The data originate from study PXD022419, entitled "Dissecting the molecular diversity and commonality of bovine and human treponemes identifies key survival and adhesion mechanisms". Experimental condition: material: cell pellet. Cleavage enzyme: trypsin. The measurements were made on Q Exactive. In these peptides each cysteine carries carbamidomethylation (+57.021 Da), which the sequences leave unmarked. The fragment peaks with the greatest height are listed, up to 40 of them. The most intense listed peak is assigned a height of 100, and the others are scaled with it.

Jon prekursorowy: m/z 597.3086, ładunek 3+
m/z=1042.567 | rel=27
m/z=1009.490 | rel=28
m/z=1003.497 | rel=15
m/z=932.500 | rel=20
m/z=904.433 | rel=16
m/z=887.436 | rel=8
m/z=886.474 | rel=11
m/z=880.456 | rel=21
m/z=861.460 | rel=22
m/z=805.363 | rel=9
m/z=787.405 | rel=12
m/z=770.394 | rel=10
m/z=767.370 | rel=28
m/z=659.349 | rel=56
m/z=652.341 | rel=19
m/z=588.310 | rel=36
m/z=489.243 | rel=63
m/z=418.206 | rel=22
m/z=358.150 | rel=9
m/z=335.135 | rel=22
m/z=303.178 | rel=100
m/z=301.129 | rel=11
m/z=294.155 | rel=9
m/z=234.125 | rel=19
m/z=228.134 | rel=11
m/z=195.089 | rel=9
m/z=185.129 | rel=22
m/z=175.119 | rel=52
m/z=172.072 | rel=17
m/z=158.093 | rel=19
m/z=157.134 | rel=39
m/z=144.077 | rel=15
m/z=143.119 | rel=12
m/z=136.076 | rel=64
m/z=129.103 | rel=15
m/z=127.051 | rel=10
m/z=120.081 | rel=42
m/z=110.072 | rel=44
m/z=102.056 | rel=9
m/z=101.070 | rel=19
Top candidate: NGYLYHGVVQAVADGAR, near certain
Modified residues: none
Share of listed intensity explained: 67%
Peak annotations:
303.178 → y_3
136.076 → immonium Y
489.243 → y_5
659.349 → y_7
175.119 → y_1
110.072 → immonium H
588.310 → y_6
1042.567 → y_11
335.135 → b_3
418.206 → y_4
158.093 → y_1-NH3
101.070 → immonium Q
172.072 → b_2
904.433 → b_8
144.077 → a_2
1003.497 → b_9
787.405 → y_8
228.134 → VQ internal
886.474 → y_9
301.129 → YH internal
195.089 → HG internal
805.363 → b_7
358.150 → YHG internal
294.155 → HGV internal